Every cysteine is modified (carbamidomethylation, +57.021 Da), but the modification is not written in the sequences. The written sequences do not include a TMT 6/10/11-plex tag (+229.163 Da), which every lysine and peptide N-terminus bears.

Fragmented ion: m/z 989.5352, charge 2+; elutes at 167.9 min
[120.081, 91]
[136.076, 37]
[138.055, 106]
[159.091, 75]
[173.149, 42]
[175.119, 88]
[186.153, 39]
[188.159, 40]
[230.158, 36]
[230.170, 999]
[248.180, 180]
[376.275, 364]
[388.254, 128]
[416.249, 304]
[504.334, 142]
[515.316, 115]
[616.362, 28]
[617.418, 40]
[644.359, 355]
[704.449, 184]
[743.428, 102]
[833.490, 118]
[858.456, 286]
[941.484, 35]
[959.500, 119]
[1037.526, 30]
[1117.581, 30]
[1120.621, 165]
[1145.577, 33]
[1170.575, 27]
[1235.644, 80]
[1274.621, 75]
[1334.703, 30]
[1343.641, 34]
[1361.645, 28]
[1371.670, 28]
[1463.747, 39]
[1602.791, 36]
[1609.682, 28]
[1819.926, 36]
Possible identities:
* WVEVDTWESLQK	high, 99%
Source protein: Nicotinamide/nicotinic acid mononucleotide adenylyltransferase 1 (NMNAT1, Q9HAN9); Position in protein: 79-90; Organism: Homo sapiens
Fragment assignments:
[120.081, 91] unknown
[136.076, 37] unknown
[138.055, 106] unknown
[159.091, 75] imm. W
[173.149, 42] unknown
[175.119, 88] unknown
[186.153, 39] unknown
[188.159, 40] unknown
[230.158, 36] unknown
[230.170, 999] cleaved tag
[248.180, 180] unknown
[376.275, 364] y1
[388.254, 128] a1
[416.249, 304] b1
[504.334, 142] y2
[515.316, 115] b2
[616.362, 28] a3
[617.418, 40] y3
[644.359, 355] b3
[704.449, 184] y4
[743.428, 102] b4
[833.490, 118] y5
[858.456, 286] b5
[941.484, 35] b6-H2O
[959.500, 119] b6
[1037.526, 30] unknown
[1117.581, 30] a7
[1120.621, 165] y7
[1145.577, 33] b7
[1170.575, 27] unknown
[1235.644, 80] y8
[1274.621, 75] b8
[1334.703, 30] y9
[1343.641, 34] b9-H2O
[1361.645, 28] b9
[1371.670, 28] unknown
[1463.747, 39] y10
[1602.791, 36] b11
[1609.682, 28] unknown
[1819.926, 36] unknown

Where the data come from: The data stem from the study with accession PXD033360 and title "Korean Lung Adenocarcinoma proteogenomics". The sample is from Homo sapiens. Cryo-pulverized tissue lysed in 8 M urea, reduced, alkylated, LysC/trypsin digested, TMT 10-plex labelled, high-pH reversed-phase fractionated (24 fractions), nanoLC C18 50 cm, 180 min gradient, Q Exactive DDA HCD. Conditions of this sample: material: lung tissue; clinical group: never-smoker lung adenocarcinoma without EGFR or ALK alteration; extract: tryptic peptides, high-pH reversed-phase fraction, global proteome; fraction: 21. The protein sample was treated with trypsin for digestion. Instrument used: Q Exactive. Fragmentation used: HCD.